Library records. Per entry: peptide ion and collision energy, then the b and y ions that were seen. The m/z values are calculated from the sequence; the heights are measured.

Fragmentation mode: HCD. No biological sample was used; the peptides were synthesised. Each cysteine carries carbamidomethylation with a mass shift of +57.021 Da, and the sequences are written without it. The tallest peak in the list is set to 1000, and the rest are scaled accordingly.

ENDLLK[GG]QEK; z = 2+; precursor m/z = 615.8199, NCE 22
m/z 147.113 intensidad 180 = y1
m/z 244.093 intensidad 160 = b2
m/z 276.155 intensidad 140 = y2
m/z 359.120 intensidad 220 = b3
m/z 404.214 intensidad 390 = y3
m/z 436.764 intensidad 120 = y6^2+
m/z 472.204 intensidad 200 = b4
m/z 494.277 intensidad 110 = y7^2+
m/z 551.299 intensidad 120 = y8^2+
m/z 585.288 intensidad 150 = b5
m/z 646.352 intensidad 1000 = y4
m/z 759.436 intensidad 840 = y5
m/z 827.426 intensidad 160 = b6
m/z 872.520 intensidad 230 = y6
m/z 955.484 intensidad 50 = b7
m/z 987.547 intensidad 460 = y7
m/z 1084.527 intensidad 160 = b8

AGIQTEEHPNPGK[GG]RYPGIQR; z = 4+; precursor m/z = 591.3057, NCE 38
m/z 129.066 intensidad 30 = b2
m/z 175.119 intensidad 100 = y1
m/z 242.150 intensidad 60 = b3
m/z 303.178 intensidad 10 = y2
m/z 429.242 intensidad 20 = y10^3+
m/z 445.254 intensidad 10 = y7^2+
m/z 499.608 intensidad 30 = y12^3+
m/z 545.294 intensidad 60 = y13^3+
m/z 566.323 intensidad 10 = y8^2+
m/z 570.336 intensidad 80 = y5
m/z 594.833 intensidad 30 = y9^2+
m/z 631.322 intensidad 20 = y15^3+
m/z 643.360 intensidad 240 = y10^2+
m/z 665.005 intensidad 100 = y16^3+
m/z 700.381 intensidad 90 = y11^2+
m/z 707.691 intensidad 10 = y17^3+
m/z 733.399 intensidad 40 = y6
m/z 748.908 intensidad 1000 = y12^2+
m/z 817.437 intensidad 170 = y13^2+
m/z 881.958 intensidad 80 = y14^2+
m/z 946.480 intensidad 70 = y15^2+
m/z 997.004 intensidad 50 = y16^2+
m/z 1061.033 intensidad 10 = y17^2+

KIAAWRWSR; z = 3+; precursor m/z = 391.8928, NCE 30
m/z 175.119 intensidad 40 = y1
m/z 262.151 intensidad 10 = y2
m/z 395.709 intensidad 20 = y5^2+
m/z 431.228 intensidad 50 = y6^2+
m/z 448.230 intensidad 40 = y3
m/z 466.746 intensidad 850 = y7^2+
m/z 523.288 intensidad 1000 = y8^2+

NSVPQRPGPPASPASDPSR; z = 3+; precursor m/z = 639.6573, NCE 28
m/z 202.082 intensidad 70 = b2
m/z 301.151 intensidad 120 = b3
m/z 359.204 intensidad 100 = y3
m/z 365.180 intensidad 30 = y7^2+
m/z 618.304 intensidad 10 = y13^2+
m/z 729.353 intensidad 30 = y7
m/z 760.384 intensidad 20 = y15^2+
m/z 808.911 intensidad 1000 = y16^2+
m/z 816.385 intensidad 10 = y8
m/z 858.445 intensidad 70 = y17^2+